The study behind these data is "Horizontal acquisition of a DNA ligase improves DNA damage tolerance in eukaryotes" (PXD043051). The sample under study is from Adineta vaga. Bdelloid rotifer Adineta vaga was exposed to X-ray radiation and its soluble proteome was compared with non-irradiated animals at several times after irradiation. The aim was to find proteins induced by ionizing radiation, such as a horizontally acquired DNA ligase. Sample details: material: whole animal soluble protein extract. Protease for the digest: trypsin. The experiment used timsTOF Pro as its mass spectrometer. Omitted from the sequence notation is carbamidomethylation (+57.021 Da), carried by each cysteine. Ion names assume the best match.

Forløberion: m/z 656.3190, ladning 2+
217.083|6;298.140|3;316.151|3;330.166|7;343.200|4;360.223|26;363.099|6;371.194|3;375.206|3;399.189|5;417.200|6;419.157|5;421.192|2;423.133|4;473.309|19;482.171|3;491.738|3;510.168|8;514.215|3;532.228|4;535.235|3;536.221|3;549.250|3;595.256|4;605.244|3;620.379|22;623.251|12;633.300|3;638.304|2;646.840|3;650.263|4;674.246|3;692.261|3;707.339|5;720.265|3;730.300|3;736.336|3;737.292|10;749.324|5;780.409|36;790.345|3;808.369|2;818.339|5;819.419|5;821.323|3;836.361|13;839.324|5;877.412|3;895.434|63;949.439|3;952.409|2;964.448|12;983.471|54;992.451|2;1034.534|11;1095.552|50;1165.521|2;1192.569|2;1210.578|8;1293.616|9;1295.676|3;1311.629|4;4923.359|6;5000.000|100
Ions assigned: 360.22 y(3), 473.31 y(4), 620.38 y(5), 780.41 y(6), 895.43 y(7), 491.74 y(8)^2+, 1095.55 y(9), 1210.58 y(10), 217.08 b(2), 330.17 b(3), 417.20 b(4), 532.23 b(5), 692.26 b(6), 839.32 b(7), 952.41 b(8), 1165.52 b(10), 343.20 y(3)-NH3, 1192.57 y(10)-H2O, 399.19 b(4)-H2O, 514.22 b(5)-H2O, 674.25 b(6)-H2O, 821.32 b(7)-H2O, 1311.63 p, 298.14 internal DIS-H2O, 316.15 internal DIS, 363.10 internal SDC, 375.21 internal FLN, 421.19 internal CFL, 423.13 internal DCF, 510.17 internal SDCF, 535.24 internal CFLN, 536.22 internal DCFL
Proposed sequence: TDISDCFLNVK
Estimated probability: 99%
Other possibilities: nothing close
Molecular formula: C56H90N14O20S; Explained intensity: 51%; Bonds covered: 9 of 10; Protein: BTB domain-containing protein (BJG266_LOCUS9302, A0A815DCH5); Protein positions: 90-100; Measured neutral mass: 1310.623 Da